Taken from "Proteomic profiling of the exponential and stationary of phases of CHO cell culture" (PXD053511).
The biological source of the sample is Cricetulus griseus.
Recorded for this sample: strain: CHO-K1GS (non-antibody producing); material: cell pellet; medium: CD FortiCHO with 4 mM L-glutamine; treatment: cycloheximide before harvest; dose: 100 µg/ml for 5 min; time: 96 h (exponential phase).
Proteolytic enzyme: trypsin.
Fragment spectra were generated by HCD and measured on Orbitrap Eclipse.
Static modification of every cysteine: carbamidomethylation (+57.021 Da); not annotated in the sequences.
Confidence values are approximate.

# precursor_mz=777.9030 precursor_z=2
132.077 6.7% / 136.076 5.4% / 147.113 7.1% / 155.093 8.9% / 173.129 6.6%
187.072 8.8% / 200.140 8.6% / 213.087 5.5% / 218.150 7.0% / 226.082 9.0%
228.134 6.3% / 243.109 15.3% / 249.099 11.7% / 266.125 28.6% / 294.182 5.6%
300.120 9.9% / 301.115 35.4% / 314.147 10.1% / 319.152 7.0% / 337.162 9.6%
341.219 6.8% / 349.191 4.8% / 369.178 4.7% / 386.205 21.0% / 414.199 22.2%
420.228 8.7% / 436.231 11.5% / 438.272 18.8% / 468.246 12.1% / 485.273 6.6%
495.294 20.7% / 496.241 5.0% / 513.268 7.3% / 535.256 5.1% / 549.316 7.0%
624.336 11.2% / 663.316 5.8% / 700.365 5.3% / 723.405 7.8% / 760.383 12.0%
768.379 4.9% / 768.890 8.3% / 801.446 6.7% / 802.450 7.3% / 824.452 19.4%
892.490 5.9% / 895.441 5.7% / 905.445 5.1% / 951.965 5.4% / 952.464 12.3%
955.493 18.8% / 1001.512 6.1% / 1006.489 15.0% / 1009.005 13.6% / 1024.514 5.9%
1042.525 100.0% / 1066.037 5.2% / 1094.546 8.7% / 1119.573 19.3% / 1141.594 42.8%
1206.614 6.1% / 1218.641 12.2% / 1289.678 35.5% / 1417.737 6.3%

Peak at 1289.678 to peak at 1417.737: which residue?
Measured gap 128.059 versus residue mass 128.059: a match to glutamine (Q).

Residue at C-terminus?
Lysine, symbol K.

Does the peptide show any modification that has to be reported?
No, none.

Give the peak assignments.
147.113 (y1 +K), 218.150 (y2 +A), 349.191 (y3 +M), 420.228 (y4 +A), 535.256 (y5 +D), 663.316 (y6 +Q), 905.445 (y8 +EI), 1006.489 (y9 +T), 1119.573 (y10 +L), 1218.641 (y11 +V), 1289.678 (y12 +A), 1417.737 (y13 +Q), 266.125 (b2 +HQ), 337.162 (b3 +A), 436.231 (b4 +V), 549.316 (b5 +L), 892.490 (b8 +TEI), 1206.614 (b11 +QDA), 200.140 (y2-H2O), 700.365 (y13-H2O²⁺), 249.099 (b2-NH3), 319.152 (b3-H2O), 768.890 (prec-H2O²⁺)

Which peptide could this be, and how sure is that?
HQAVLTEIQDAMAK (very high)

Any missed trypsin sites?
None present.

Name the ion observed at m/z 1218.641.
m/z 1218.641 is identified as y11, representing the last 11 residues (VLTEIQDAMAK), charge 1+.